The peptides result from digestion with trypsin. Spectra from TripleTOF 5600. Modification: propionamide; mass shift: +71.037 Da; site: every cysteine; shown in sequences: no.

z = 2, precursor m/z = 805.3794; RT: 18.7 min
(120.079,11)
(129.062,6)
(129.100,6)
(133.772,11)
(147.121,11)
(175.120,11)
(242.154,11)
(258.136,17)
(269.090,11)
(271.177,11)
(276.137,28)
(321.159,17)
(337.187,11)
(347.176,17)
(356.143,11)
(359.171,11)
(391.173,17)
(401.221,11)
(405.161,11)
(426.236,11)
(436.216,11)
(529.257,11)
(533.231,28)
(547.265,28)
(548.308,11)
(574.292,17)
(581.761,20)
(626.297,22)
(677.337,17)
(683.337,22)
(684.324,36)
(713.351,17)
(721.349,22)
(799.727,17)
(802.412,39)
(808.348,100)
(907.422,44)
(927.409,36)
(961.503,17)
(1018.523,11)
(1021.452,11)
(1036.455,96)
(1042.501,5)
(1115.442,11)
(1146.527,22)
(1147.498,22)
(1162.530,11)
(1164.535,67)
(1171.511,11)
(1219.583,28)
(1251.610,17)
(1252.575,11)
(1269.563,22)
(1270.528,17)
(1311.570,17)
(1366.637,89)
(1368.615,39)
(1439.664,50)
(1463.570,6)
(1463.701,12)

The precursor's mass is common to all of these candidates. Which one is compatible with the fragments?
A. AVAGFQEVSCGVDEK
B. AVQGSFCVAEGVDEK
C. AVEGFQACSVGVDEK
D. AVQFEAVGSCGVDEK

Choice A, AVAGFQEVSCGVDEK. The number of matched b and y ions is 12 for A, 4 for B, 4 for C and 7 for D.

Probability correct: 0.99
Identified fragments: 808.35 [y7+], 1036.46 [y9+], 1164.54 [y10+], 1439.66 [y13+], 907.42 [y8+], 1368.62 [y12+], 802.41 [b8+], 276.14 [int FQ], 547.27 [y5+], 1219.58 [b12+], 1146.53 [y10-H2O+], 1147.50 [y10-NH3+], 574.29 [b6+], 1311.57 [y11+], 120.08 [F immonium], 242.15 [b3+], 529.26 [y5-H2O+]